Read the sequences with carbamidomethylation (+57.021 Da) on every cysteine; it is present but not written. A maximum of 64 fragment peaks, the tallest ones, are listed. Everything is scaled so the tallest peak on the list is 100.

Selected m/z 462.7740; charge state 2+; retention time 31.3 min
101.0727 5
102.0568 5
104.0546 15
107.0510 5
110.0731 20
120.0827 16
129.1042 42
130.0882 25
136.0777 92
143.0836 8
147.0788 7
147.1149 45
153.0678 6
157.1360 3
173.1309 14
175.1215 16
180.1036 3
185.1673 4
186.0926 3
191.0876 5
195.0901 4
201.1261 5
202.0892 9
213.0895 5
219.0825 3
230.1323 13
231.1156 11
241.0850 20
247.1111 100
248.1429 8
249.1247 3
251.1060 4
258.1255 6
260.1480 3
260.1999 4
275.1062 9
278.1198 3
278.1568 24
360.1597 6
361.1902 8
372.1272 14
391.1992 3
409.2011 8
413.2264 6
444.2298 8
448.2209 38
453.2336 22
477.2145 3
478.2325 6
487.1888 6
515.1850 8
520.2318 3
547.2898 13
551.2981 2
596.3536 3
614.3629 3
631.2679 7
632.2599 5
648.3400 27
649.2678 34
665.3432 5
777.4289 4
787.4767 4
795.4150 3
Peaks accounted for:
110.0731,imm H
129.1042,y1-H2O
130.0882,y1-NH3
147.1149,y1
195.0901,b2
260.1999,y2
551.2981,b6
614.3629,y6-NH3
665.3432,b7
787.4767,y8
Top candidate: HGVSVANLK, probability 0.90
Molecular formula: C40H69N13O12
Cleavages seen: 5 of 8
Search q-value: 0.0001
Observed mass: 923.533 Da
Probable second peptide in the scan: QFTVSGER, charge 2, m/z 462.24; its peaks: y1 175.1215, y3 361.1902, y4 448.2209, y5 547.2898, y6 648.3400

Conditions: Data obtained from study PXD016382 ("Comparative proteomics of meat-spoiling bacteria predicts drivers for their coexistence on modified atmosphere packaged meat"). Sample details: material: bacterial cells; medium: meat simulation medium; time: exponential growth phase. The digestion used trypsin. How were the spectra acquired? On Q Exactive HF-X, using HCD.